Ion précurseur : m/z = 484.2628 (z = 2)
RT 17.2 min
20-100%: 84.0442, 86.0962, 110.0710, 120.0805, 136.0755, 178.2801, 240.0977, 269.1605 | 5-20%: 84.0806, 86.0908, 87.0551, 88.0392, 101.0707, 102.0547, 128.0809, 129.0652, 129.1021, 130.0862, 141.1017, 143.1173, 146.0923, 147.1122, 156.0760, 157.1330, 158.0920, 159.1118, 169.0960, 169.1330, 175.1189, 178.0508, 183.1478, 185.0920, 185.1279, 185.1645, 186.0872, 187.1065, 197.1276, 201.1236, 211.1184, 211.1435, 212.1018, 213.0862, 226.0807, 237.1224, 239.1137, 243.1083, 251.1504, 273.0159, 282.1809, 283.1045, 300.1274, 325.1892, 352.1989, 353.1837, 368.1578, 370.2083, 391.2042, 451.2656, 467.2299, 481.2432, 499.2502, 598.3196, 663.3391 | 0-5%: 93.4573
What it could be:
1) QQLVETHL, 0.95
Modifications: none; Calculated mass: 966.5134 Da; Explained intensity: 45%; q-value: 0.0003; Source protein: Amyloid beta precursor like protein 2 (APLP2, Q06481); Residues: 450-457; Species: Homo sapiens; Cleavage: one end was not made by the enzyme
Fragment matches:
mz,ion
84.0442,immonium E-H2O
86.0962,immonium L/I
101.0707,a1
102.0547,immonium E
110.0710,immonium H
239.1137,b2-H2O
240.0977,b2-NH3
251.1504,y2-H2O
269.1605,y2
352.1989,b3-H2O
353.1837,b3-NH3
368.1578,ETH internal
370.2083,b3
451.2656,b4-H2O
481.2432,y4-H2O
499.2502,y4
598.3196,b5

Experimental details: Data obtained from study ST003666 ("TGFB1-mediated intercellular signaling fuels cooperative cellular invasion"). Organism of origin: Homo sapiens. Sample details: material: conditioned medium; strain: leader subpopulation. The digestion used trypsin. Tandem mass spectra were obtained on Thermo Orbitrap Fusion Lumos Tribrid by means of HCD fragmentation.